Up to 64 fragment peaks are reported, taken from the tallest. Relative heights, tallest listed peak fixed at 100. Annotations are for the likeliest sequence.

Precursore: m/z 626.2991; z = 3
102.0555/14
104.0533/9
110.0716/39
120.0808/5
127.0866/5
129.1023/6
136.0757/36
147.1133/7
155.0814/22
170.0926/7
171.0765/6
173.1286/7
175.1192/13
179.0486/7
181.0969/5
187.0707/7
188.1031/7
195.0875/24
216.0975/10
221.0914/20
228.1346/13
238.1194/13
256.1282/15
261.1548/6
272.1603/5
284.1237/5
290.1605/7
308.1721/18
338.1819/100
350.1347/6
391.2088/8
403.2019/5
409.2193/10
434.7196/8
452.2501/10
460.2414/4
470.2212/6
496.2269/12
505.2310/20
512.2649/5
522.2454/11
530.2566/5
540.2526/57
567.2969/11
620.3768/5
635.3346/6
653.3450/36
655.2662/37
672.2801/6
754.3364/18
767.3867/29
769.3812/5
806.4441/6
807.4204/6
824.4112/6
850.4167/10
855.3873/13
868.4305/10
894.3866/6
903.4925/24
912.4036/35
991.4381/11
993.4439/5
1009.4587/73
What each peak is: 338.1819 y(2) | 1009.4587 y(9) | 540.2526 b(5) | 110.0716 imm(H) | 655.2662 y(5) | 653.3450 b(6) | 136.0757 imm(Y) | 912.4036 y(8) | 767.3867 b(7) | 195.0875 b(2) | 155.0814 internal-PG | 505.2310 y(9)^2 | 308.1721 b(3) | 754.3364 y(6) | 256.1282 internal-TPG | 228.1346 internal-LN | 175.1192 y(1) | 238.1194 internal-TPG-H2O | 855.3873 y(7) | 496.2269 y(9)-H2O^2 | 522.2454 b(5)-H2O | 991.4381 y(9)-H2O | 409.2193 b(4) | 868.4305 b(8) | 850.4167 b(8)-H2O | 216.0975 internal-NT | 104.0533 imm(M) | 434.7196 b(8)^2 | 391.2088 b(4)-H2O | 290.1605 b(3)-H2O | 188.1031 internal-NT-CO | 470.2212 internal-PGTVD | 635.3346 b(6)-H2O | 894.3866 y(8)-H2O | 512.2649 a(5) | 272.1603 internal-GIT | 403.2019 internal-GITM | 127.0866 internal-PG-CO
Sequences that fit:
- HGITMLNTPGTVDSDYR	firm, 99%
Mods: none
Elemental formula: C79H125N23O28S
Calculated monoisotopic mass: 1875.8785 Da
Bond coverage: 13 of 16
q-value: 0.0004
Residues the ladder does not order: H1-G2, D13-D15

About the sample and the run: Digestion protease: trypsin. Mass spectrometer Q Exactive HF, fragmentation HCD.